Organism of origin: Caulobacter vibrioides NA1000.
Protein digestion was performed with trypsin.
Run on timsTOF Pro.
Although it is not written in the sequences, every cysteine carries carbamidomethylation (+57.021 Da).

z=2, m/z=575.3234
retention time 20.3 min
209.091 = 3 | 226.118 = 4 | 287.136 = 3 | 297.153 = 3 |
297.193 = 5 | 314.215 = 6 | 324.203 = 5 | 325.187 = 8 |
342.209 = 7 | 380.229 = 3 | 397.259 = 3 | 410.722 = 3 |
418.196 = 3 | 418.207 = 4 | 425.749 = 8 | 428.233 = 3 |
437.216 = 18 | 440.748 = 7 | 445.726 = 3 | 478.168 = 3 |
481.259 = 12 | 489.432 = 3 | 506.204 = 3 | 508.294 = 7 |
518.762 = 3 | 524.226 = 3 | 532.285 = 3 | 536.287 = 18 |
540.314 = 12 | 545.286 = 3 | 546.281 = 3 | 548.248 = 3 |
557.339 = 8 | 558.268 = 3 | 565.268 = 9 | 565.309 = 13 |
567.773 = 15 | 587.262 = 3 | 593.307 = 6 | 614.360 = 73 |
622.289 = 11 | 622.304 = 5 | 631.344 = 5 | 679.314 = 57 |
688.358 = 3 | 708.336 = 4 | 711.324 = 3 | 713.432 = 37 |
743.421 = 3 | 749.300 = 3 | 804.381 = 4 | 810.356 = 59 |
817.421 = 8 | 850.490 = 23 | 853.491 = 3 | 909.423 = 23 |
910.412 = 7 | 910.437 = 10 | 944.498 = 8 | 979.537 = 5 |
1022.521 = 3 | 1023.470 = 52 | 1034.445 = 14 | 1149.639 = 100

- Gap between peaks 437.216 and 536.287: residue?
  Peak-to-peak difference 99.071; matches valine (V), residue mass 99.068.

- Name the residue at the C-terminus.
  It is arginine (R).

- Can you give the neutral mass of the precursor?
  Computed: 1148.632 Da. Method: (m/z − 1.00728) × 2.

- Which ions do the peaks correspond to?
  1149.639 -> parent | 614.360 -> y6 | 713.432 -> y7 | 850.490 -> y8 | 536.287 -> b5 | 437.216 -> b4 | 565.309 -> a6 | 481.259 -> y9-H2O++ | 540.314 -> y5-NH3 | 425.749 -> y8++ | 557.339 -> y5 | 593.307 -> b6 | 979.537 -> y9 | 297.153 -> b6++

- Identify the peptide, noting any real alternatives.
  AVEHVGPSVVR 99%
Probably co-isolated: KNVMGGFNER (2+, m/z 576.29): 418.207 -> y3 | 679.314 -> y6 | 810.356 -> y7 | 909.423 -> y8 | 1023.470 -> y9